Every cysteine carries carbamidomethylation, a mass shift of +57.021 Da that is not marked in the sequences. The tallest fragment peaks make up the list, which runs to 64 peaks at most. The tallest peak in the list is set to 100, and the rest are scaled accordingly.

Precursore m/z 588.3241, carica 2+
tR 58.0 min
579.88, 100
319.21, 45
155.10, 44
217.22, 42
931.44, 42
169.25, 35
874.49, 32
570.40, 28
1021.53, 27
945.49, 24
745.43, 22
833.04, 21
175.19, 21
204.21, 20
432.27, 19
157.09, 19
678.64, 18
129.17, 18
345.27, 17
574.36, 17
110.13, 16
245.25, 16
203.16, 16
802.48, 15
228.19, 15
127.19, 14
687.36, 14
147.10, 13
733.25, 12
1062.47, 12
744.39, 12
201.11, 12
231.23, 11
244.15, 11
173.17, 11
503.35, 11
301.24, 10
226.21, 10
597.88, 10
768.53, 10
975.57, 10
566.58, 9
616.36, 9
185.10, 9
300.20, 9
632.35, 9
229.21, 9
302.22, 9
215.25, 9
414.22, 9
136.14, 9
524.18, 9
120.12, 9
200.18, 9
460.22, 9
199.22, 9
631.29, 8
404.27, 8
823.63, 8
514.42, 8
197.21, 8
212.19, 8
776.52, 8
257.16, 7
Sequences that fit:
1) [+26.0157]-KFEELVQTR, possible, 55%
Precursor neutral mass: 1174.634 Da
Fragment ions:
| m/z | ion |
|---|---|
| 155.10 | b1+ |
| 874.49 | y7+ |
| 1021.53 | y8+ |
| 745.43 | y6+ |
| 175.19 | y1+ |
| 157.09 | y1-H2O+ |
| 127.19 | a1+ |
| 744.39 | a6+ |
| 503.35 | y4+ |
| 616.36 | y5+ |
| 302.22 | b2+ |
| 414.22 | b3-NH3+ |
| 120.12 | F immonium |
| 404.27 | y3+ |

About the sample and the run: The sample: organism: Salmonella enterica serovar Typhimurium; material: cells; medium: M9CA medium with glucose. Protease used: trypsin. The mass spectrometer used for acquisition was Orbitrap Fusion Lumos. Fragment tolerance: 0.5 m/z.